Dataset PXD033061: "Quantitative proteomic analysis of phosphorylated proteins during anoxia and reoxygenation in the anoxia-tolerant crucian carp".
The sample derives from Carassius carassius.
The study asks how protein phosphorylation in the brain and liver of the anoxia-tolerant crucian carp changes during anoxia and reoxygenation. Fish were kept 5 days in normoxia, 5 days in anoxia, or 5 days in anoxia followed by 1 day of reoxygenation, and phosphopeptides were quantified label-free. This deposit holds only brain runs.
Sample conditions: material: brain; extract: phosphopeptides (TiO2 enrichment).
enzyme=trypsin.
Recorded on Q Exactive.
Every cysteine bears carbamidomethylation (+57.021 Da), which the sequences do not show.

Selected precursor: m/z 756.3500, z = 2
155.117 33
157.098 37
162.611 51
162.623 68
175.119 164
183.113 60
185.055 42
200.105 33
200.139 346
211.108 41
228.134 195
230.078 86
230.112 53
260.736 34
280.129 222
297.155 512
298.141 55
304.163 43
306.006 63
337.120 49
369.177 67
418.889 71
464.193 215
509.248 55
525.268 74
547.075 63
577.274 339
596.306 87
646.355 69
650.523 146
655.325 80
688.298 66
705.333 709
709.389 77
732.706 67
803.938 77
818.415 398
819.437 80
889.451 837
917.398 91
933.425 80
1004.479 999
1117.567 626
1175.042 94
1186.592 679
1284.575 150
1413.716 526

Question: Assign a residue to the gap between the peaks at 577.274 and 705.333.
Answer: The residue mass of glutamine (Q) is 128.059, which matches the gap of 128.059.

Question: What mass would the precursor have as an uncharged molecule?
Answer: With 1.00728 as the proton mass, (m/z − 1.00728) × 2 = 1510.685 Da.

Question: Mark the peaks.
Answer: y1 (175.119), y2 (304.163), y3 (464.193), y4 (577.274), y5 (705.333), y6 (818.415), y7 (889.451), y8 (1004.479), y9 (1117.567), y10 (1284.575), b2 (228.134), y5-NH3 (688.298), y10-H3PO4 (1186.592), b2-NH3 (211.108), b3-H3PO4 (297.155), b5-H3PO4 (525.268), b6-H3PO4 (596.306), b7-H3PO4 (709.389), b8-H2O (917.398), a2 (200.139)

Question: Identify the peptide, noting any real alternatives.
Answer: NLS(+79.97)LDAIQLCER - very high

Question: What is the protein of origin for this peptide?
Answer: Phytanoyl-CoA hydroxylase-interacting protein-like isoform X1 (LOC113111938, A0A6P6QIE9, Carassius auratus), residues 24 to 35 (shared; other genes: 1).

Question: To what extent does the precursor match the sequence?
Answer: The m/z should be 756.3498 in theory, so the error is +0.2 ppm.